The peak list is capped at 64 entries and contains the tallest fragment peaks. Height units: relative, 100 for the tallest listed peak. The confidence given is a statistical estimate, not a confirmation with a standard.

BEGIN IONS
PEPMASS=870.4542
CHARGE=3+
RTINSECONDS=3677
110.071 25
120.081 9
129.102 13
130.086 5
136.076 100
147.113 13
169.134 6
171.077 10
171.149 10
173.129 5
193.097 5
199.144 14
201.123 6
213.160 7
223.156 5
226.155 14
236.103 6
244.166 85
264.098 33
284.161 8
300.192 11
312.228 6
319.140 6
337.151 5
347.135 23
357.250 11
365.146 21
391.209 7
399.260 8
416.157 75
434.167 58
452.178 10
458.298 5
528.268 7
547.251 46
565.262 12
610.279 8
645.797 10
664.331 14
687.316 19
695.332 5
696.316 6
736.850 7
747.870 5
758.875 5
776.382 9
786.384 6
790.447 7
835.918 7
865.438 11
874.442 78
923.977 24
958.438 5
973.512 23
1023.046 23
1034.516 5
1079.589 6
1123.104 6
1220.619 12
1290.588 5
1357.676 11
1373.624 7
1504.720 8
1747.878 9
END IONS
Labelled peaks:
* 110.071 = imm H
* 120.081 = imm F
* 129.102 = y1-18
* 130.086 = y1-17
* 136.076 = imm Y
* 147.113 = y1
* 171.149 = int VV-28
* 173.129 = int SL-28
* 199.144 = int VV
* 201.123 = int SL
* 213.160 = int LV
* 226.155 = y2-18
* 236.103 = a2
* 244.166 = y2
* 264.098 = b2
* 300.192 = int SLV
* 312.228 = int LVV
* 337.151 = a3
* 347.135 = b3-18
* 357.250 = y3
* 365.146 = b3
* 391.209 = int PVGH
* 399.260 = int SLVV
* 434.167 = b4-18
* 452.178 = b4
* 458.298 = y4
* 528.268 = int PVGHH
* 547.251 = b5-18
* 565.262 = b5
* 664.331 = b6
* 747.870 = y13^2
* 776.382 = y14^2
* 790.447 = y7
* 865.438 = y16-18^2
* 874.442 = y16^2
* 923.977 = y17^2
* 973.512 = y18^2
* 1023.046 = y19^2
* 1034.516 = y9
* 1079.589 = y20^2
* 1123.104 = y21^2
* 1220.619 = y11
* 1357.676 = y12
* 1747.878 = y16
Putative peptide: [Carbamyl]-GYTSLVVVPVGHHSVEDFNATLPK
Probability correct: 90%
PTMs: carbamylation on the N-terminus
Chemical formula: C118H181N31O36
Error: +4.7 ppm
Explained intensity: 79%
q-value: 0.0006
Order not shown by the fragments: G1-Y2, P9-V10, S14-V15, E16-D17, F18-A20

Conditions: The peptides result from digestion with trypsin. Note that fragmentation was by HCD.